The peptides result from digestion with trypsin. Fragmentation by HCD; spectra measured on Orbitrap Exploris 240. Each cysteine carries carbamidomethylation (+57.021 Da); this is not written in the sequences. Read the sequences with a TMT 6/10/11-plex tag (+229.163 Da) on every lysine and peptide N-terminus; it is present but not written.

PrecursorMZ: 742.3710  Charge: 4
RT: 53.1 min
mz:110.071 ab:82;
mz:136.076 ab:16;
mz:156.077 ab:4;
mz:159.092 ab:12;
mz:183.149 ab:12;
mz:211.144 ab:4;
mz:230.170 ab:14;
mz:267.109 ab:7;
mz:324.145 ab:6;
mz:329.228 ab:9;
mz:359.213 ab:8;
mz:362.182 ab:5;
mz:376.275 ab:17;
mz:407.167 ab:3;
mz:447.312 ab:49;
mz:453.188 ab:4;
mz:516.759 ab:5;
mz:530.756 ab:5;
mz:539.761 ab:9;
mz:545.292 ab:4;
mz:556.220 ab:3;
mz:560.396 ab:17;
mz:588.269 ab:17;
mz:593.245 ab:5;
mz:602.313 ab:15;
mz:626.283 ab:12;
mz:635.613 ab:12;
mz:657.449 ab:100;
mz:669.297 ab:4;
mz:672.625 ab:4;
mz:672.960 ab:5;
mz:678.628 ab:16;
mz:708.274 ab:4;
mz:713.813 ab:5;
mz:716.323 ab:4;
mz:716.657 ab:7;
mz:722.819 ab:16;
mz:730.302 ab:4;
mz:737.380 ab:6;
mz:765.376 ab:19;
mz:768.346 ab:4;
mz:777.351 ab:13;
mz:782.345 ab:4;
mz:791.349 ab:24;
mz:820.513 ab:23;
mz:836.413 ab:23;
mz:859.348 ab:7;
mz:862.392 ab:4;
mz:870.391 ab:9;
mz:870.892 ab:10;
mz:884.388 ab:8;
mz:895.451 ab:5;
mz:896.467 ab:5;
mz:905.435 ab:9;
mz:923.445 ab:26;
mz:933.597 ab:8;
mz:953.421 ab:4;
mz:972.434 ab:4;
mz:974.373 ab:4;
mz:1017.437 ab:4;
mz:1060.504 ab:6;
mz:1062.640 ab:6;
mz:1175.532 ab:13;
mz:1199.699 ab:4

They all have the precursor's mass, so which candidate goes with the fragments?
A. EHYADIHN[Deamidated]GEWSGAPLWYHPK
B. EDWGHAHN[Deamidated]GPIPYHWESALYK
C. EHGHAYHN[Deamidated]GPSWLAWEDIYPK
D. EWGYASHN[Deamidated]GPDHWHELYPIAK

EWGYASHN[Deamidated]GPDHWHELYPIAK, choice D.

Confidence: confident, 99%
Annotated peaks: immonium H 110.071; immonium Y 136.076; immonium W 159.092; internal PI-CO 183.149; internal PI 211.144; intact tag 230.170; internal HE 267.109; internal HW 324.145; y4^2 329.228; b1 359.213; y1 376.275; internal HN[Deamidated]GP 407.167; y2 447.312; internal WHE 453.188; b7^2 530.756; b2 545.292; y3 560.396; b8^2 588.269; b3 602.313; b14^3 635.613; y4 657.449; b15^3 678.628; b11-H2O^2 713.813; b16^3 716.323; b16^3 13C 716.657; b11^2 722.819; a4 737.380; b4 765.376; b12-H2O^2 782.345; b12^2 791.349; y5 820.513; b5 836.413; b13^2 884.388; a6 895.451; y13^2 896.467; b6-H2O 905.435; b6 923.445; y6 933.597; b15^2 1017.437; b7 1060.504; y7 1062.640; b8 1175.532; y8 1199.699